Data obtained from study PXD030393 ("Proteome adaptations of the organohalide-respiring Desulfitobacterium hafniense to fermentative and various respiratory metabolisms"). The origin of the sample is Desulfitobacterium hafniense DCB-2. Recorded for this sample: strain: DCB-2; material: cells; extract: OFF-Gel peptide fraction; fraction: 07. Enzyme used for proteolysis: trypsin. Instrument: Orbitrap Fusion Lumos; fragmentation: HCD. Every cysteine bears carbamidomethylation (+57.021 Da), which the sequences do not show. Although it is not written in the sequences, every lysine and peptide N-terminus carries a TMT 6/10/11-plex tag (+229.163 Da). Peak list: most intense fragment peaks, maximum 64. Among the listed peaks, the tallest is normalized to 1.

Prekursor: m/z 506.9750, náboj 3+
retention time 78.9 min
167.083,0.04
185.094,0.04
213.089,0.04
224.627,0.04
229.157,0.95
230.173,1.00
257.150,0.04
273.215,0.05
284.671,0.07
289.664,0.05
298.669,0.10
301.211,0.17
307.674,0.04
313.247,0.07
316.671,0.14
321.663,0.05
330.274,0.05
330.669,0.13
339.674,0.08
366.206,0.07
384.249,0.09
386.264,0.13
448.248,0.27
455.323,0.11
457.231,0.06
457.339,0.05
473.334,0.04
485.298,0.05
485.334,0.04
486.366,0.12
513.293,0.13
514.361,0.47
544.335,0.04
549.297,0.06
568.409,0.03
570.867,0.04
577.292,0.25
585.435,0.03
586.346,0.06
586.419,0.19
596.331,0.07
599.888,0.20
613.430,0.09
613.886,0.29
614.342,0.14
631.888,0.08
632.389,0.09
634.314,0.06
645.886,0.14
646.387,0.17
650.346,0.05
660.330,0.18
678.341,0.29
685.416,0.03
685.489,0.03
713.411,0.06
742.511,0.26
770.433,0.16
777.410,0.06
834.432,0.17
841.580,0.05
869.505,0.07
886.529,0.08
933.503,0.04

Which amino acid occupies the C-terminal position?
The residue is leucine or isoleucine (L/I).

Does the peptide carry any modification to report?
Yes, record oxidation on M2.

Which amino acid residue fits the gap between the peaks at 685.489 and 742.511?
The gap comes to 57.022. The residue that fits is glycine (G), residue mass 57.021.

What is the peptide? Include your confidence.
{"AM(+15.99)ETVGVKPL": "99%"}

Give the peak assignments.
229.157 y_2 | 230.173 tag ion | 273.215 a_1 | 301.211 b_1 | 384.249 b_2-CH4SO | 448.248 b_2 | 513.293 b_3-CH4SO | 514.361 internal-GVK | 549.297 a_3 | 568.409 y_3-H2O | 577.292 b_3 | 586.419 y_3 | 613.430 internal-VGVK | 614.342 b_4-CH4SO | 645.886 b_8^2 | 646.387 b_8^2 iso1 | 650.346 a_4 | 660.330 b_4-H2O | 678.341 b_4 | 685.489 y_4 | 713.411 b_5-CH4SO | 742.511 y_5 | 770.433 b_6-CH4SO | 777.410 b_5 | 834.432 b_6 | 841.580 y_6 | 869.505 b_7-CH4SO | 933.503 b_7

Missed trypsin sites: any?
It has none.

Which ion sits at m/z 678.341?
m/z 678.341: b_4, the first 4 residues (AMET), charge 1+.

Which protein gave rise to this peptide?
Peptidase T (pepT, B8G1J0), residues 339 to 348.

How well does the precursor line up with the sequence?
The calculated m/z equals 506.9704; accordingly, the error equals +9.1 ppm.